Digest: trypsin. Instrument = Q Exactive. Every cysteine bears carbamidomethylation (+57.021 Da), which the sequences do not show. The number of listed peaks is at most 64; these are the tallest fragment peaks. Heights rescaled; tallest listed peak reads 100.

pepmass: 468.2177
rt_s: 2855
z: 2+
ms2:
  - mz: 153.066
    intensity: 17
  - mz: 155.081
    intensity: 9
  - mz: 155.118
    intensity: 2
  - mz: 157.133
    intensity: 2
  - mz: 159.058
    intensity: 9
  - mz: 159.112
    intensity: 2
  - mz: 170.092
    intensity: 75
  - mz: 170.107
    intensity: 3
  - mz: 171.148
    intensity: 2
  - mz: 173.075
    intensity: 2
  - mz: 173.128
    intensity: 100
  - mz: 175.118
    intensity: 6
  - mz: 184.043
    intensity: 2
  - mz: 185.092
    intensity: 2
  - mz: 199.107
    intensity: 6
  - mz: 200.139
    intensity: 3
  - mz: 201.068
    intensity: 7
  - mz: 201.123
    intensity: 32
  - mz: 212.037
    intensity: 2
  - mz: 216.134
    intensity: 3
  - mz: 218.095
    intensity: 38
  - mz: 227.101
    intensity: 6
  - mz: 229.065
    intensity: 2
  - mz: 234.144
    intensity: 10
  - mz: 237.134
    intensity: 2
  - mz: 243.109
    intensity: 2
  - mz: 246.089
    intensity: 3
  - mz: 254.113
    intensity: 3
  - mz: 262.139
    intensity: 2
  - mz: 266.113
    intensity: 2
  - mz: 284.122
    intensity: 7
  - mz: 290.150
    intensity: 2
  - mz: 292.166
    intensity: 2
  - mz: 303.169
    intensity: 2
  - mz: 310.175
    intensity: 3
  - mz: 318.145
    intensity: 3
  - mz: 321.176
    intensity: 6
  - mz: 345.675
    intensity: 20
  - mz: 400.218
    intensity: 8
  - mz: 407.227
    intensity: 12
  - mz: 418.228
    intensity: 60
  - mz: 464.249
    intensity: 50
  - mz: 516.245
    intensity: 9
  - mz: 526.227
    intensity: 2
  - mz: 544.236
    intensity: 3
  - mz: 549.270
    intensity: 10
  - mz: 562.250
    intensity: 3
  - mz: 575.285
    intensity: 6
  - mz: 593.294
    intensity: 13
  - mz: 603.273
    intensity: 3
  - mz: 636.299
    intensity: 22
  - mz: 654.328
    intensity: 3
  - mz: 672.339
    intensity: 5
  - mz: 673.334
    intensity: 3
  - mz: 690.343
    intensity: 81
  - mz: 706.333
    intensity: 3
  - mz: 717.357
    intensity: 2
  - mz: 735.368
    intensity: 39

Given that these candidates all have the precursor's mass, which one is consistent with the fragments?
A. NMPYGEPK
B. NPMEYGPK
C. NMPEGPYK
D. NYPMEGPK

C
How many b and y ions match? 4 for A, 2 for B, 7 for C and 0 for D.

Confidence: 99%
Assignments:
m/z 218.10: a2
m/z 229.07: b2-NH3
m/z 246.09: b2
m/z 266.11: PEG-H2O internal
m/z 284.12: PEG internal
m/z 292.17: y2-H2O
m/z 310.18: y2
m/z 318.15: GPY internal
m/z 345.68: y6++
m/z 407.23: y3
m/z 464.25: y4
m/z 544.24: PEGPY internal
m/z 575.29: y5-H2O
m/z 593.29: y5
m/z 672.34: y6-H2O
m/z 690.34: y6
Probable second peptide in the scan: TVVSMPSSK, charge 2, m/z 468.25; its peaks: b2 201.12, y2 234.14, y3 321.18, y4 418.23, y5 549.27, y6 636.30, y7 735.37